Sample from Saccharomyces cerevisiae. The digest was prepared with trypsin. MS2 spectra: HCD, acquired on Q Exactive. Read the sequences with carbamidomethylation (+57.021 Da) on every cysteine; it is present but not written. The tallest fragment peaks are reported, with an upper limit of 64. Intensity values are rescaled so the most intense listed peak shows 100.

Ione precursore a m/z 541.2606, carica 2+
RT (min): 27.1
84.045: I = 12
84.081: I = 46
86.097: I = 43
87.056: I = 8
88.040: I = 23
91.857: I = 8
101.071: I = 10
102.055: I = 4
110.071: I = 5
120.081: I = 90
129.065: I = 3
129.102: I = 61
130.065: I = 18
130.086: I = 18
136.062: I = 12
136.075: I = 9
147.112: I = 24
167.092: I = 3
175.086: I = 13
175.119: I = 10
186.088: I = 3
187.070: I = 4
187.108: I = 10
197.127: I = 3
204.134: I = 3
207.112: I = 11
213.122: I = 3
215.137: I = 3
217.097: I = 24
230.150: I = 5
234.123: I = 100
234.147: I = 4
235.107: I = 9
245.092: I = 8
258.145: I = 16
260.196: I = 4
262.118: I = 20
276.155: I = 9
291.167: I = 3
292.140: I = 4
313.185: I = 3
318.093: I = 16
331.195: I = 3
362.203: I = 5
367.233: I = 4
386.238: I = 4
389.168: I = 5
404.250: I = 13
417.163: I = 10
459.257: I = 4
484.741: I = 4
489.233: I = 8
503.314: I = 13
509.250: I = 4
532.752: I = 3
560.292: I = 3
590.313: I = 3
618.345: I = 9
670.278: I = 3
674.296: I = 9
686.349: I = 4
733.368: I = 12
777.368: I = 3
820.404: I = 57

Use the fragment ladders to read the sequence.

The precursor ion at m/z 541.2606 carries charge 2+, so its neutral mass is 1080.507 Da.

The y series goes from the C-terminus, and its starting value is water plus a proton (19.018):
y1 147.112: +128.094 = K
y2 276.155: +129.043 = E
y3 404.250: +128.095 = K
y4 503.314: +99.064 = V
y5 618.345: +115.031 = D
y6 733.368: +115.023 = D
y7 820.404: +87.036 = S
Last y ion to MH+: 261.11 = a gap that may be F + N (this step gives no order)

Together the steps give [gap 261.11]SDDVKEK, with each open stretch written as its mass.

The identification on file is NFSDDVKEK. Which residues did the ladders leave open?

261.11 Da is NF, whose residues add up to 261.111.
The whole peptide comes to 1080.509 Da, against 1080.507 measured.

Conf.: very strong, 99%
Ion assignments: 147.11 is y1, 276.16 is y2, 404.25 is y3, 503.31 is y4, 618.35 is y5, 733.37 is y6, 820.40 is y7, 262.12 is b2, 129.10 is y1-H2O, 130.09 is y1-NH3, 258.15 is y2-H2O, 386.24 is y3-H2O, 245.09 is b2-NH3, 87.06 is a1, 234.12 is a2, 532.75 is prec-NH3++, 207.11 is int. FS-CO, 217.10 is int. FS-H2O, 235.11 is int. FS, 318.09 is int. SDD, 417.16 is int. SDDV, 84.05 is imm E-H2O, 84.08 is imm K-NH3, 88.04 is imm D, 102.06 is imm E, 120.08 is imm F